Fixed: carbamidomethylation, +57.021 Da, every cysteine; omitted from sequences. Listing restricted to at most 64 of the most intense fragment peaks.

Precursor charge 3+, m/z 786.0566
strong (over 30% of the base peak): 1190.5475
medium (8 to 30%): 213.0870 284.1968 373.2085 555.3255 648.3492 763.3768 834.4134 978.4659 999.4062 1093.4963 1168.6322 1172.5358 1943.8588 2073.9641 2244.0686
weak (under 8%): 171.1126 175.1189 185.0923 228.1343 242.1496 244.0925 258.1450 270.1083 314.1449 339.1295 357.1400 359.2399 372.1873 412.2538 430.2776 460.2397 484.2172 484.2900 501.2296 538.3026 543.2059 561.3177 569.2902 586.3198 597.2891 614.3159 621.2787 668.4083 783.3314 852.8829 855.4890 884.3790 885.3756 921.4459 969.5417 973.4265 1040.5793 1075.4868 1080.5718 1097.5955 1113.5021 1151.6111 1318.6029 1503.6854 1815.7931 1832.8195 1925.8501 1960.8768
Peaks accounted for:
373.2085	y3
460.2397	y4
783.3314	y6
884.3790	y7
999.4062	y8
171.1126	b2
284.1968	b3
258.1450	y2-H2O
614.3159	b11-NH3(2+)
Candidate sequences:
  IGILQQNSFDKIDTYCSPEK [0.90]
Molecular formula: C103H162N26O35S
Theoretical neutral mass: 2355.1417 Da
Intensity explained: 10%
Backbone bonds with an ion: 7 of 19
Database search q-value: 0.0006
Residues the ladder does not order: I1-G2, L4-I12, Y15-C16, P18-K20

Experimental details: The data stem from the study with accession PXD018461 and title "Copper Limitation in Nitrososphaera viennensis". The sample was prepared from Nitrososphaera viennensis EN76. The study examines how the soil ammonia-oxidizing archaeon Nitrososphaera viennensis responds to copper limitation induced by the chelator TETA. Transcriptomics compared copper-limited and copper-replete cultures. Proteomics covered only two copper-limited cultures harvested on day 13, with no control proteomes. Recorded for this sample: strain: EN76; material: cells; treatment: copper limitation (TETA chelator); time: 13 days; extract: TRIzol protein extract. Enzyme: trypsin. The mass spectrometer used for acquisition was Q Exactive Plus. These are deconvoluted peaks, so an ion of higher charge, the precursor included, can appear at its 1+ m/z.